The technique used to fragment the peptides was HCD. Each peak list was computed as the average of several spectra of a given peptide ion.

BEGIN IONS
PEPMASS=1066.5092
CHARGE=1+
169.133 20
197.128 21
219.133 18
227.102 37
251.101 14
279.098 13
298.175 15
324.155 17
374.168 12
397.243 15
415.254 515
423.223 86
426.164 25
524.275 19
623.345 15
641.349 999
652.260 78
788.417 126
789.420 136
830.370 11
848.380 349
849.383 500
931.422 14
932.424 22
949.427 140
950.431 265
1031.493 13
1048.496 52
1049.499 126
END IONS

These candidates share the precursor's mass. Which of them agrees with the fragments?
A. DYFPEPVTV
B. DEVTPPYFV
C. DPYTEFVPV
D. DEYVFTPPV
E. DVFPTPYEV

A

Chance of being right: 0.99
What each peak is:
219.133	y(2)
415.254	y(4)
641.349	y(6)
788.417	y(7)
279.098	b(2)
426.164	b(3)
652.260	b(5)
848.380	b(7)
949.427	b(8)
397.243	y(4)-H2O
830.370	b(7)-H2O
931.422	b(8)-H2O
251.101	a(2)
1048.496	precursor-H2O
169.133	internal-PV-CO
197.128	internal-PV
227.102	internal-PE
298.175	internal-PVT
324.155	internal-PEP
374.168	internal-FPE
423.223	internal-PEPV
524.275	internal-PEPVT